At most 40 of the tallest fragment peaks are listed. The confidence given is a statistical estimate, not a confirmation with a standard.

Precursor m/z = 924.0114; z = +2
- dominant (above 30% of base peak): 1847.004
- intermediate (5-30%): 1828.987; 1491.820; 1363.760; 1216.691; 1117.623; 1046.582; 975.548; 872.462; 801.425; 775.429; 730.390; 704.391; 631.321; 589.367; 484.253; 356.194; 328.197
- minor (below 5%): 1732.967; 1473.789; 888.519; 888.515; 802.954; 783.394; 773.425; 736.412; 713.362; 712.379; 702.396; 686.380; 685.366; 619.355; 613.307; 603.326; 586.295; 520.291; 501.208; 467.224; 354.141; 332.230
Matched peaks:
y3 +KGK 332.23
y6 +SGL 589.37
y7 +N(deam) 704.39
y8 +A 775.43
y9 +I 888.52
y10 +S 975.55
y11 +A 1046.58
y12 +A 1117.62
y13 +V 1216.69
y14 +F 1363.76
y15 +Q 1491.82
y16²⁺ +L 802.95
y18 +AG 1732.97
b5 356.19
b6 +Q 484.25
b7 +F 631.32
b8 +V 730.39
b9 +A 801.43
b10 +A 872.46
y7-H2O 686.38
b6-NH3 467.22
b7-H2O 613.31
b8-H2O 712.38
b8-NH3 713.36
a5 328.20
a7 603.33
a8 702.40
parent 1847.00
ID: GGAGLQFVAASIAN(deam)SGLKGK
Chance of being right: 99%
Monoisotopic mass: 1845.9949 Da
Precursor error: +7.2 ppm
Matched intensity: 90%
Bonds covered: 13 of 19
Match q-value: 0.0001

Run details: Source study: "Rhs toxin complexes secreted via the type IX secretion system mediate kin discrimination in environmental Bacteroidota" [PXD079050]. The material is from Chryseobacterium nematophagum. Conditions of this sample: material: culture supernatant (secreted proteins); genotype: wild type; time: overnight culture; extract: TCA precipitation. Protease: trypsin. Instrument: timsTOF HT.